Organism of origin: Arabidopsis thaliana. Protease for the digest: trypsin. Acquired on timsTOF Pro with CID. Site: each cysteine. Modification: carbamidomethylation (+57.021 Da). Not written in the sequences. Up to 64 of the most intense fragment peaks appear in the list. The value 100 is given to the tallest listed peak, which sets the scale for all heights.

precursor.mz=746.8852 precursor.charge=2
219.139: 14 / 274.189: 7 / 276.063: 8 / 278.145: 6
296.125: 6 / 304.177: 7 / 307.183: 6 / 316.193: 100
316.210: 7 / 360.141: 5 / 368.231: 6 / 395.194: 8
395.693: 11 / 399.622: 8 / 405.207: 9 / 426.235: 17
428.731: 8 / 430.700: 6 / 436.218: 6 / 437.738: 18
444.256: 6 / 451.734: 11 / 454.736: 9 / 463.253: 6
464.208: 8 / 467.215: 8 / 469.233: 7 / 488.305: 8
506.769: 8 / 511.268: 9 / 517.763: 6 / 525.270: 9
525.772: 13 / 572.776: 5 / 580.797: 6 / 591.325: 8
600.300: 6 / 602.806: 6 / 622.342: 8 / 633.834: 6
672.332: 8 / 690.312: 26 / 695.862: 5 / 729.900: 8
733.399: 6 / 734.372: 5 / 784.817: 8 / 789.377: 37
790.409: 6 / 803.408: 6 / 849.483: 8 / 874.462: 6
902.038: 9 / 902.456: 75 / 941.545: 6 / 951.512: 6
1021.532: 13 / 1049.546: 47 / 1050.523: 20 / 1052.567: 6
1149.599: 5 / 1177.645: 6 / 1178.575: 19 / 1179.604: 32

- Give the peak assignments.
  y2 at 219.14, b2 at 304.18, y3 at 316.19, b6^2+ at 395.19, y4-18 at 426.24, a3 at 436.22, y4 at 444.26, b7^2+ at 451.73, b3 at 464.21, b8^2+ at 525.27, b9-17^2+ at 580.80, y5 at 591.33, b11-18^2+ at 672.33, b5 at 690.31, b6 at 789.38, a7 at 874.46, b7 at 902.46, a8 at 1021.53, b8 at 1049.55

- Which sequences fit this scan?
  FRCPEVLFQPSL
Match confidence: almost certain

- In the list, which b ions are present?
  b2, b3, b5, b6, b7 and b8.